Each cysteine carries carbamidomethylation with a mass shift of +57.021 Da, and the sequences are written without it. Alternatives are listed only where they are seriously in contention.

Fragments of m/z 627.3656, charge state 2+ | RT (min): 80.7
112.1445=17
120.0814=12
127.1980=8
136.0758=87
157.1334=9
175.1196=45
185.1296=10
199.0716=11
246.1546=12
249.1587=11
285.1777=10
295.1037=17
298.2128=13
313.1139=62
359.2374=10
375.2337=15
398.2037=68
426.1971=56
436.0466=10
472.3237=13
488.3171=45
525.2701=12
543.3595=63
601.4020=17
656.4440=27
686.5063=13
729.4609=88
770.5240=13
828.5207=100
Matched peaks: 828.5207 = y7, 729.4609 = y6, 398.2037 = a4, 313.1139 = b3, 426.1971 = b4, 175.1196 = y1, 488.3171 = y4, 295.1037 = b3-H2O, 601.4020 = y5, 375.2337 = y3, 525.2701 = b5, 199.0716 = b2
Possible sequences:
1. (pyro)-QSNIVQLILSR	50%
2. (pyro)-QSNLVQLILSR	50%
Measured neutral mass: 1252.717 Da

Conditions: Sample details: organism: Treponema pedis; material: cell pellet. Proteolysis: trypsin. Run on Q Exactive.